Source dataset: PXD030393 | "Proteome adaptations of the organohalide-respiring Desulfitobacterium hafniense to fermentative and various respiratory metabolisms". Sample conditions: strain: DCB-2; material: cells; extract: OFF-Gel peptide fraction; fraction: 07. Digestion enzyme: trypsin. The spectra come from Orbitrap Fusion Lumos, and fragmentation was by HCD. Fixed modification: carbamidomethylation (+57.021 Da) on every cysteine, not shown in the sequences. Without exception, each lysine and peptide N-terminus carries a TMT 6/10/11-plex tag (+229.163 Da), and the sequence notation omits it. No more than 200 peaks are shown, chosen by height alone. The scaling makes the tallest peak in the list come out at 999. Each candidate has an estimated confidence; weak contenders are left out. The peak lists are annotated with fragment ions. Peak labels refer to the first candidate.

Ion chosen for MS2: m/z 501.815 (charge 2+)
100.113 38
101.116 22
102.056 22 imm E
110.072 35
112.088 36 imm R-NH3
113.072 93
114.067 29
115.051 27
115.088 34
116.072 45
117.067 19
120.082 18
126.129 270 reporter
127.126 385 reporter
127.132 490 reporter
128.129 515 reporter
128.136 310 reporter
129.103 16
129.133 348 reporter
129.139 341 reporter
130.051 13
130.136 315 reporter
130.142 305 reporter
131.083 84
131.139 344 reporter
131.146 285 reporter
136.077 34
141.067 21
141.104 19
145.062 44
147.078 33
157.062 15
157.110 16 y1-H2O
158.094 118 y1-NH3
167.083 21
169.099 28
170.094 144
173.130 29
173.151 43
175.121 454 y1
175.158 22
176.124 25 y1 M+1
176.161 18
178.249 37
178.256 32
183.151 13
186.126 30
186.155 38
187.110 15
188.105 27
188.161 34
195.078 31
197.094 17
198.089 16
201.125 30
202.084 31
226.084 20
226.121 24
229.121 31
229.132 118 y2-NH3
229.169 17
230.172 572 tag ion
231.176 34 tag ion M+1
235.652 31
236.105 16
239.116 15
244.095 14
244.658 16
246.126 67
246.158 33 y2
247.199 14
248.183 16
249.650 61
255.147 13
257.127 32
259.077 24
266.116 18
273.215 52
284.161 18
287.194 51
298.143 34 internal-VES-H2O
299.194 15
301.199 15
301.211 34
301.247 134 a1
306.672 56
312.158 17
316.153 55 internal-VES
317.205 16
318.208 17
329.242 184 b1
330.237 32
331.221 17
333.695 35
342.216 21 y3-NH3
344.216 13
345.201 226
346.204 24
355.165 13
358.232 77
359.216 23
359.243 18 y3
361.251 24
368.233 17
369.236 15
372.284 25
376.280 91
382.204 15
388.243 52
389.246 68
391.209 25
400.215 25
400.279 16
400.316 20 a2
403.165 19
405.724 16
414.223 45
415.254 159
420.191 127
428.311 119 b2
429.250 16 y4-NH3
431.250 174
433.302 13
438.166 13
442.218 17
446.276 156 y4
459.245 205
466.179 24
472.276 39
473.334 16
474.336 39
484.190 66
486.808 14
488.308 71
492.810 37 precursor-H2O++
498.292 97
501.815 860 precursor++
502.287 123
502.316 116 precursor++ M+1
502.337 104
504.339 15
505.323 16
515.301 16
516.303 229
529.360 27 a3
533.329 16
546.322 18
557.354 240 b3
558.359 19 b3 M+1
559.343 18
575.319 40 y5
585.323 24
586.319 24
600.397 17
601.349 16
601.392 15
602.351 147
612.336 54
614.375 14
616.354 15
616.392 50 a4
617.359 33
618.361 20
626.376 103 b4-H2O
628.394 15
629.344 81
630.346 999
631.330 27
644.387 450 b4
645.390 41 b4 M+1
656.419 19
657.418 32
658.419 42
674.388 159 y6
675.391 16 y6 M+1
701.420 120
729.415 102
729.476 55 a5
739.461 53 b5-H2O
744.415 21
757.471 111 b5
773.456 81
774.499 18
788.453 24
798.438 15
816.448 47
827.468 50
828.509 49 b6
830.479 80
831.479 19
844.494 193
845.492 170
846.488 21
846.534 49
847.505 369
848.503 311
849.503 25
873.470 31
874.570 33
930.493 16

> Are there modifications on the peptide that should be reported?
No modification to report.

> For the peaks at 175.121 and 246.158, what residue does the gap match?
The gap amounts to 71.037; the matching residue is alanine (A) at residue mass 71.037.

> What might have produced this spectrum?
VVESIAR (99%)

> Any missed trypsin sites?
No, none.